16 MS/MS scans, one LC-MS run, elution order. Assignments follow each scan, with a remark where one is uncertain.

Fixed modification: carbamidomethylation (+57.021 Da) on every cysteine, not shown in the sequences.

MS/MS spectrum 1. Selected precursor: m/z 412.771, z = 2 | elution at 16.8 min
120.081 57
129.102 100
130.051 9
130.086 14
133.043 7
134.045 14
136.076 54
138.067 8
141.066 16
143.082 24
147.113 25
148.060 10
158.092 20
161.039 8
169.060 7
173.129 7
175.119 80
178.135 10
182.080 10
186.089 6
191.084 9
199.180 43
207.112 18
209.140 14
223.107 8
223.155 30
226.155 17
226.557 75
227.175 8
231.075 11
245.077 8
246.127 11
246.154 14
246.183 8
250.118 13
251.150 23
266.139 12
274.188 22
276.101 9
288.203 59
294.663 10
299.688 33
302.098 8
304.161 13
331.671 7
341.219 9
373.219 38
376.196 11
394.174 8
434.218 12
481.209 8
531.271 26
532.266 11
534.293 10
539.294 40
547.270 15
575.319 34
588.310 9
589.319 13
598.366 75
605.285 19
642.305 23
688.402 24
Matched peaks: no ion series assigned
Peptide: no reliable match

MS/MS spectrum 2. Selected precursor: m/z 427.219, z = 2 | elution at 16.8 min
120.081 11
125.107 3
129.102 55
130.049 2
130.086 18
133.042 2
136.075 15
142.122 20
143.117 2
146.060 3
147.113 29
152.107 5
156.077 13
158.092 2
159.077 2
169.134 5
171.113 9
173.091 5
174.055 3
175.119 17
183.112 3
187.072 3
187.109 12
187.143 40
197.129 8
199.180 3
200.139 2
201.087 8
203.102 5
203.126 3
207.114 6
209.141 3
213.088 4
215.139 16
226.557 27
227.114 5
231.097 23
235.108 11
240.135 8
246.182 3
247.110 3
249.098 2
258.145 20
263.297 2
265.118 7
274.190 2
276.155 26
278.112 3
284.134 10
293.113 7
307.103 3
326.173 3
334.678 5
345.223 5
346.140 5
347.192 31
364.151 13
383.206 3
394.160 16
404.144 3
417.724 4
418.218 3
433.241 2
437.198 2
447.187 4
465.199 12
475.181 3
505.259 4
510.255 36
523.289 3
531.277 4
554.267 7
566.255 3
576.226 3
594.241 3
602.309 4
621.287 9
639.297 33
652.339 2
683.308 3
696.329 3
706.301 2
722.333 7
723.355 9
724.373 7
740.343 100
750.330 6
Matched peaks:
y1	147.113
y2	276.155
y3	347.192
y4	510.255
y5	639.297
y6	740.343
b2	215.139
y1-H2O	129.102
y1-NH3	130.086
y2-H2O	258.145
y5-H2O	621.287
y6-H2O	722.333
b2-H2O	197.129
b3-H2O	326.173
a2	187.143
int. AE-CO	173.091
int. AE	201.087
int. TE-CO	203.102
int. YA-CO	207.114
int. TE-H2O	213.088
int. TE	231.097
int. YA	235.108
int. EY-CO	265.118
int. EY	293.113
int. EYA-H2O	346.140
int. EYA	364.151
int. TEY	394.160
int. TEYA	465.199
Imm-Y	136.075
Peptide: ITEYAEK
Probability correct: 98%
Source protein: Leucine--tRNA ligase (leuS, A0ABX5QTT4); Location: 194-200; Species: Fervidobacterium changbaicum

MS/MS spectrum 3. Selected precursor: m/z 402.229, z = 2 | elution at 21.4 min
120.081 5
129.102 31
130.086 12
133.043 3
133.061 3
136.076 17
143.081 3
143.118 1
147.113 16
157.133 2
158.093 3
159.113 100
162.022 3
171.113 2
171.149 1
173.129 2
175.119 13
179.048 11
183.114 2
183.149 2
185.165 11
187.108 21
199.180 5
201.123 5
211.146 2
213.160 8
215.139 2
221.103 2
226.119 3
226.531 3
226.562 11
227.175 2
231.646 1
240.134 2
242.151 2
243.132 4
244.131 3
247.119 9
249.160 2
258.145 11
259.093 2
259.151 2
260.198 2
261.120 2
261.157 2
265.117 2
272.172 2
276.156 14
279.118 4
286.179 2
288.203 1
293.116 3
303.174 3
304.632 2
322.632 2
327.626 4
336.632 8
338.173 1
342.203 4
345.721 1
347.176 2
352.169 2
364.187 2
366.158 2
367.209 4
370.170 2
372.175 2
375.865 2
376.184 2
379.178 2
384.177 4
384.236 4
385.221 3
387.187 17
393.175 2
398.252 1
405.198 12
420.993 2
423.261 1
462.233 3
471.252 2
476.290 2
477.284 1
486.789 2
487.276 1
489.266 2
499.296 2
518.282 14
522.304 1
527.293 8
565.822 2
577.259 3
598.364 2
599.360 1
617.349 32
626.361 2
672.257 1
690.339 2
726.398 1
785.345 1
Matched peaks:
y1	147.113
y2	276.156
y3	405.198
y4	518.282
y5	617.349
b2	187.108
b3	286.179
y1-H2O	129.102
y1-NH3	130.086
y2-H2O	258.145
y3-H2O	387.187
a2	159.113
int. VI-CO	185.165
int. VI	213.160
int. IE-CO	215.139
int. IE	243.132
int. EE	259.093
int. VIE	342.203
int. IEE	372.175
Peptide: SVVIEEK
Probability correct: 80%

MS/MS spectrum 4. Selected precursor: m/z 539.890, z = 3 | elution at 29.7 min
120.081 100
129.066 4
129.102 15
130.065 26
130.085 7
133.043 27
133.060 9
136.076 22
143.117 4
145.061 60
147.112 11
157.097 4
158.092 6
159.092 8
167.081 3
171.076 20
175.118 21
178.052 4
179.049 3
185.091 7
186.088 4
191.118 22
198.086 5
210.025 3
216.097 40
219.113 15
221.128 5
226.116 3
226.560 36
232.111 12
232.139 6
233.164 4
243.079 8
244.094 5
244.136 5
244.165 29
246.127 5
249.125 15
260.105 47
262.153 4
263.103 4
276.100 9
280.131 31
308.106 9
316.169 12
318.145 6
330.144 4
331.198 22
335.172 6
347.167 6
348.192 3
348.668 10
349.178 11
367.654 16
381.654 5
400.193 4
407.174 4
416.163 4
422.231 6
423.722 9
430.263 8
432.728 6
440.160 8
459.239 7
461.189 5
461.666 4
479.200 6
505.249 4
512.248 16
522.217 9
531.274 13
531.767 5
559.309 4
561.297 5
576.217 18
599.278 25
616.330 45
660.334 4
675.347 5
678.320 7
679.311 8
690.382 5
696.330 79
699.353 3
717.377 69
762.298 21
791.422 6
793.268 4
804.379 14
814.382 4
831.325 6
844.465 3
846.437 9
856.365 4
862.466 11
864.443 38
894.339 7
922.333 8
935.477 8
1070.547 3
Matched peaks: no ion series assigned
Peptide: none found

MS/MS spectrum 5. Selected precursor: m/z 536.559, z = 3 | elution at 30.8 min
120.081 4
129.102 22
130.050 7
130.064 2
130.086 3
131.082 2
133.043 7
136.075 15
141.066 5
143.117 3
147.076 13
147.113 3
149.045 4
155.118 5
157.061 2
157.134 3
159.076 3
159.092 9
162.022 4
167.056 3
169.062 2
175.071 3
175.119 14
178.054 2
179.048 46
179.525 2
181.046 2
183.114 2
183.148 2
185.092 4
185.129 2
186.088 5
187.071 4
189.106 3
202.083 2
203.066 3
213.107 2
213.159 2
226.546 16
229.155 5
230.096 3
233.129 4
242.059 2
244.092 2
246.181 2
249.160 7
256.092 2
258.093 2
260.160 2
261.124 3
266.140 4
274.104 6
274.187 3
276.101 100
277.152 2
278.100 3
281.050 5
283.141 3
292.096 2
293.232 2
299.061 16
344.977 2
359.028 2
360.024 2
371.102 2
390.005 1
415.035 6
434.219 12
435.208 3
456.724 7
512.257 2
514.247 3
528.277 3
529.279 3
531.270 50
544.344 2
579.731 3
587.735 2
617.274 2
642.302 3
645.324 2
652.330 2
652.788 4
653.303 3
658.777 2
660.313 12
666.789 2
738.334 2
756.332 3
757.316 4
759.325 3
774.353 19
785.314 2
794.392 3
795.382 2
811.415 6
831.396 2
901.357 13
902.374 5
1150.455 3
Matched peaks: no ion series assigned
Peptide: no reliable match

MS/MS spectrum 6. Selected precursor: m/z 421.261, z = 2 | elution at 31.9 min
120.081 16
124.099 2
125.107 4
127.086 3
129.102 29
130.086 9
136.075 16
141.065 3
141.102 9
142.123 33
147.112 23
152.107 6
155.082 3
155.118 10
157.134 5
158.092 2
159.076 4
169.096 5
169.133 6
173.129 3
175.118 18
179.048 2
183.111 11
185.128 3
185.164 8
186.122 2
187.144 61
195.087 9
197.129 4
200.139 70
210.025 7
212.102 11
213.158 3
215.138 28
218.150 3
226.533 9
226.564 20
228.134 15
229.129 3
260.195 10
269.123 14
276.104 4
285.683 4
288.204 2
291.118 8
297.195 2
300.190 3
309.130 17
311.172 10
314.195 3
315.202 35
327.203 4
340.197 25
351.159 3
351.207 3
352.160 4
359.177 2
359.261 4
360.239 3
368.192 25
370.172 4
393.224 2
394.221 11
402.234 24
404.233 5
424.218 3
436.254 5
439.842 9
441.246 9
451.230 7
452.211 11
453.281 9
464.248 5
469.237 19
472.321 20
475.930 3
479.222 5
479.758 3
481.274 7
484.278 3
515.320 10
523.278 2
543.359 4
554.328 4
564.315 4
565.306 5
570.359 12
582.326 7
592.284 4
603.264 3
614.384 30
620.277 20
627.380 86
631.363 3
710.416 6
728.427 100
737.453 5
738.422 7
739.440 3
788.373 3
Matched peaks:
y1	147.112
y2	218.150
y3	315.202
y4	402.234
y5	515.320
y6	614.384
b2	228.134
b3	327.203
y1-H2O	129.102
y1-NH3	130.086
a2	200.139
Peptide: NIVISPAK
Probability correct: 80%

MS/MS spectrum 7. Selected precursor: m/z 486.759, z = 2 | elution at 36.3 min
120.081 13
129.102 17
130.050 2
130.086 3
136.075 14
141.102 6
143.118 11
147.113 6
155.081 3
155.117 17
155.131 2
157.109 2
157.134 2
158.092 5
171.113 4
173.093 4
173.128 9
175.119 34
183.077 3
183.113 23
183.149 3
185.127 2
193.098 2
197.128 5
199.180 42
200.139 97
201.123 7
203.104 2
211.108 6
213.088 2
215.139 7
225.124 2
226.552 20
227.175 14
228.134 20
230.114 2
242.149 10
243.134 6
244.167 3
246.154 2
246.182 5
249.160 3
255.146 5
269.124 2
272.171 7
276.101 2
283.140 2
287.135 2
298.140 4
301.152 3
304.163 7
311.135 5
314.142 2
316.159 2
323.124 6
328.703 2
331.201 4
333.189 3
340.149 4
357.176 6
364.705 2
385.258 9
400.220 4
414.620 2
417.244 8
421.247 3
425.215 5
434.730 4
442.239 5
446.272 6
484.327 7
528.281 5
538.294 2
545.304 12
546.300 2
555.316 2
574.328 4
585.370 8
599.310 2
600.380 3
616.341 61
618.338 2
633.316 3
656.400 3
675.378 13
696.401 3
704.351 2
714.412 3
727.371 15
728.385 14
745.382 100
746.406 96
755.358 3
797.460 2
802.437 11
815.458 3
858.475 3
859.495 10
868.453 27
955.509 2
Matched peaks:
y1	175.119
y2	304.163
y3	417.244
y4	545.304
y5	616.341
y6	745.382
y7	858.475
b2	228.134
b3	357.176
y1-H2O	157.109
y1-NH3	158.092
y2-NH3	287.135
y3-NH3	400.220
y4-NH3	528.281
y5-NH3	599.310
y6-H2O	727.371
b2-NH3	211.108
b3-NH3	340.149
a2	200.139
Peptide: NLEAQLER
Probability correct: 99%
Source protein: Phosphate acyltransferase (plsX, A0ABX5QQR8); Location: 324-331; Species: Fervidobacterium changbaicum
Probably co-isolated: KGQQLSTETVLPR [z=3] - y2 272.171, y3 385.258, b4 442.239, y4 484.327, y5 585.370, y6 714.412, y7 815.458

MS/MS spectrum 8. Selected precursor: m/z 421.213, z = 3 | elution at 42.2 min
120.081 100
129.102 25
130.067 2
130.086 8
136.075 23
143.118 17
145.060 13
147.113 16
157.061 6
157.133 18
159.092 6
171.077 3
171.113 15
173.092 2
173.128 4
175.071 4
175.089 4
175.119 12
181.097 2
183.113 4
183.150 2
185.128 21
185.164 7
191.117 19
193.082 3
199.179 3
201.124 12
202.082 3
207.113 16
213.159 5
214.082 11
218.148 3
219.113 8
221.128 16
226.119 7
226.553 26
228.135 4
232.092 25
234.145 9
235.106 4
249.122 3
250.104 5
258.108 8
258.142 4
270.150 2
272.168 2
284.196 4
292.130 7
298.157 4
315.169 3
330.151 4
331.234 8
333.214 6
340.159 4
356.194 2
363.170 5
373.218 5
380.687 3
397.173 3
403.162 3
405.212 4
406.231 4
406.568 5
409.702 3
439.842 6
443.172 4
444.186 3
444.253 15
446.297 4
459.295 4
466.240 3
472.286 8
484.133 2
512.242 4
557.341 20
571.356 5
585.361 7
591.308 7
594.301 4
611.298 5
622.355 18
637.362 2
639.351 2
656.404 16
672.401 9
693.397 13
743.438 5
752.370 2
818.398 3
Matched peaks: no ion series assigned
Peptide: unassigned

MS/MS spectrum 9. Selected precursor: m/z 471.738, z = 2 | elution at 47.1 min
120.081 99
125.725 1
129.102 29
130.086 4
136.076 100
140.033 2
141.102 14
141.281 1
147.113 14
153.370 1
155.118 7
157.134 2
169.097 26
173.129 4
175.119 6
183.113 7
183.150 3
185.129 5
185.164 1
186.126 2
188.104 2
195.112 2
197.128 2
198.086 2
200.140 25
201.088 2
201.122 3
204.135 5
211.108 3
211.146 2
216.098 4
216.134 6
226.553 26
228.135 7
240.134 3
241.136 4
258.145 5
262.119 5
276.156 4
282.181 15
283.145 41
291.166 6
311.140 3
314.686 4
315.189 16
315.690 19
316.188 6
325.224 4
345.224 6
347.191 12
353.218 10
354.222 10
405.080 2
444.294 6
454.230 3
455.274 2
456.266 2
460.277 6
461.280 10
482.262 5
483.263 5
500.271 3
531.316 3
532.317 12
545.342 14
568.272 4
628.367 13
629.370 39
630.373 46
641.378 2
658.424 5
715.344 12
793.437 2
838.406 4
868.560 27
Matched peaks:
y1	147.113
y2	204.135
y3	291.166
y4	454.230
y5	568.272
y6	715.344
b2	228.135
y1-H2O	129.102
y1-NH3	130.086
y2-H2O	186.126
b2-NH3	211.108
a2	200.140
Imm-F	120.081
Imm-Y	136.076
Peptide: NIFNYSGK
Probability correct: 95%
Source protein: DUF1576 domain-containing protein (CBS1_00080, A0ABX5QPV8); Location: 240-247; Species: Fervidobacterium changbaicum
Probably co-isolated: INTSKPLITVVAR [z=3] - y1 175.119, y3 345.224, y4 444.294, y5 545.342, y6 658.424, y8 868.560

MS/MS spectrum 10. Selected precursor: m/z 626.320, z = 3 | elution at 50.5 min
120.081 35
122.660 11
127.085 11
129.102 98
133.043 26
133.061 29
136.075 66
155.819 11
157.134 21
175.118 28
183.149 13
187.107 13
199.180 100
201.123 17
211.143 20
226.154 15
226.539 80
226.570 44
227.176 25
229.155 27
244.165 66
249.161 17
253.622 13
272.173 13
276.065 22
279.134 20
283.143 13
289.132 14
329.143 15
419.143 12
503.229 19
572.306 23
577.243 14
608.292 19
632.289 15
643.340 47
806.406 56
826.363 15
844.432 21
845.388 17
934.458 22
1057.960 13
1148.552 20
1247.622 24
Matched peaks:
y2	244.165
y5	572.306
y6	643.340
y7	806.406
y8	934.458
y10	1148.552
y11	1247.622
b2	227.176
b7	844.432
y1-H2O	129.102
y2-H2O	226.154
a2	199.180
int. AEQ	329.143
int. DCKV	503.229
Imm-C(cam)	133.043
Imm-Y	136.075
Peptide: LLDCKVDVQYAEQAPK
Probability correct: 99%
Source protein: Histidine--tRNA ligase (hisS, A0ABX5QSQ8); Location: 204-219; Species: Fervidobacterium changbaicum

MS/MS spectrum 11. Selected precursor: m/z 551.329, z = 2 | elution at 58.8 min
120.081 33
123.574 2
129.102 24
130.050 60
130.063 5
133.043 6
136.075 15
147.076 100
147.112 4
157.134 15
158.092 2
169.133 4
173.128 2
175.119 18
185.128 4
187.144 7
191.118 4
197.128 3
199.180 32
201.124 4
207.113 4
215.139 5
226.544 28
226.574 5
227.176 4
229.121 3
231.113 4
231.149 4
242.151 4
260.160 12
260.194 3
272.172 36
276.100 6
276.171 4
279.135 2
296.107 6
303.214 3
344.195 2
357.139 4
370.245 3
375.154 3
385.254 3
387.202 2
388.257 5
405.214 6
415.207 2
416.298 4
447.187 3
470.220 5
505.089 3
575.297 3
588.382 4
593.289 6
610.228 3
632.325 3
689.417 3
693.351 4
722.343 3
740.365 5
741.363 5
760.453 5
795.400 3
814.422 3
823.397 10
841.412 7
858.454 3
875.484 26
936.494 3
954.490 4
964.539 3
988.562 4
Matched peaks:
y1	147.112
y2	260.194
y3	388.257
y6	689.417
y7	760.453
y8	875.484
y9	988.562
b2	227.176
y1-H2O	129.102
y3-H2O	370.245
y8-NH3	858.454
a2	199.180
Peptide: IIDASTLQIK
Probability correct: 90%
Source protein: Uncharacterized protein (CBS1_10145, A0ABX5QU51); Location: 175-184; Species: Fervidobacterium changbaicum

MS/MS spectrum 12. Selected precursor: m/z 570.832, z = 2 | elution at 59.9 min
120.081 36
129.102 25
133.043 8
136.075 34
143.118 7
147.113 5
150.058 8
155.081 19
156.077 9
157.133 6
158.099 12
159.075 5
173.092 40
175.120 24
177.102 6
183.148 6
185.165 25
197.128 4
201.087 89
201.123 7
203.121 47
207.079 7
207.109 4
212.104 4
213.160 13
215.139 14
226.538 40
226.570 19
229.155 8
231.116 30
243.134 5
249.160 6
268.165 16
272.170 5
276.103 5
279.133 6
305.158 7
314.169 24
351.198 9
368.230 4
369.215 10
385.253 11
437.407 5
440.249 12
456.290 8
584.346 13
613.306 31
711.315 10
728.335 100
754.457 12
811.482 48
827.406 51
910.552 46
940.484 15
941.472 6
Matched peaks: no ion series assigned
Peptide: not identified

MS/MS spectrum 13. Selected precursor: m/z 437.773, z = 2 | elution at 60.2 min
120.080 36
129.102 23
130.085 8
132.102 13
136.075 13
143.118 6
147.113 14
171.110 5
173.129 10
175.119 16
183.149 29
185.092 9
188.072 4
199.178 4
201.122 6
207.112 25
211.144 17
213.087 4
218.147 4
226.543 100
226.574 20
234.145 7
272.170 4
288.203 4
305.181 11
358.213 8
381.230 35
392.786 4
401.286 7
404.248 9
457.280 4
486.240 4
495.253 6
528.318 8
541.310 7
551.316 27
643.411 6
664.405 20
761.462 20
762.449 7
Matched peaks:
y1	147.113
y2	234.145
y3	305.181
y4	404.248
y5	551.316
y6	664.405
y7	761.462
y7++	381.230
b2	211.144
y1-H2O	129.102
y1-NH3	130.085
a2	183.149
int. PLF	358.213
int. PLFV	457.280
int. PLFVA	528.318
Imm-F	120.080
Peptide: IPLFVASK
Probability correct: 99%
Source protein: Oxidoreductase (CBS1_01840, A0ABX5QQ59); Location: 127-134; Species: Fervidobacterium changbaicum

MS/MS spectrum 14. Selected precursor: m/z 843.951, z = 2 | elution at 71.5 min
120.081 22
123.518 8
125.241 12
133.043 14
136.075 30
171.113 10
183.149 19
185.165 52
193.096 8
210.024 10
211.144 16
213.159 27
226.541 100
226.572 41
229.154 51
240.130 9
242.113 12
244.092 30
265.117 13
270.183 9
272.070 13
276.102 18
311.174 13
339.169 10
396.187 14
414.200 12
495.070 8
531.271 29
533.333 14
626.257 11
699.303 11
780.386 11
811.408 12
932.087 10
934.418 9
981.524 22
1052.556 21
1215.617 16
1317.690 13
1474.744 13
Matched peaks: no ion series assigned
Peptide: not identified

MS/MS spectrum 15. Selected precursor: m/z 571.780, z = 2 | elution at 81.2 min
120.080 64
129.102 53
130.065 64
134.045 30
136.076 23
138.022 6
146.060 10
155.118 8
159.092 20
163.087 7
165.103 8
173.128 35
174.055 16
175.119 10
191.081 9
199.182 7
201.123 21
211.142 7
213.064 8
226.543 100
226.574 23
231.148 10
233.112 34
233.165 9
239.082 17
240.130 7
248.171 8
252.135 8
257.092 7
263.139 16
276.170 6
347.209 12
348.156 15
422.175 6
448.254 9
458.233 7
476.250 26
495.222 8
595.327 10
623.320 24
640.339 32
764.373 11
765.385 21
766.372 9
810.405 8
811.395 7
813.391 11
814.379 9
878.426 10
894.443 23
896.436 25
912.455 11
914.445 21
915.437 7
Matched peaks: no ion series assigned
Peptide: none found

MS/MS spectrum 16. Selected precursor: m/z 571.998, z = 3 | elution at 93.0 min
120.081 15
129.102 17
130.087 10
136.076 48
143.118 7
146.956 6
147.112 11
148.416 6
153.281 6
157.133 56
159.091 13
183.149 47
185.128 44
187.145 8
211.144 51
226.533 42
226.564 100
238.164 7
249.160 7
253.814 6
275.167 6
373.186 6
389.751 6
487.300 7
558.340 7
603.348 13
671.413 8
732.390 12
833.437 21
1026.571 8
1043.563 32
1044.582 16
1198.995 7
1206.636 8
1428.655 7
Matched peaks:
y1	147.112
y2	275.167
y5	603.348
y6	732.390
y7	833.437
y9	1043.563
y10	1206.636
b2	185.128
b6	671.413
y1-H2O	129.102
y1-NH3	130.087
a2	157.133
int. LP-CO	183.149
int. LP	211.144
Imm-Y	136.076
Peptide: AILPIYPLTENLTQK
Probability correct: 99%
Source protein: ATP-dependent DNA helicase RecG (CBS1_03895, A0ABX5QR86); Location: 241-255; Species: Fervidobacterium changbaicum

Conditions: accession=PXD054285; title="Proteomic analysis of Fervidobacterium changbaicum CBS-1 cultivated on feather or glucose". The biological material was derived from Fervidobacterium changbaicum. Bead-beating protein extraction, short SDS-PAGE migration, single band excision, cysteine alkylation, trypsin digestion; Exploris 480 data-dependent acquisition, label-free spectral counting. Recorded for this sample: strain: CBS-1; genome: CP026721. The proteins underwent trypsin digestion. Acquired on Orbitrap Exploris 480.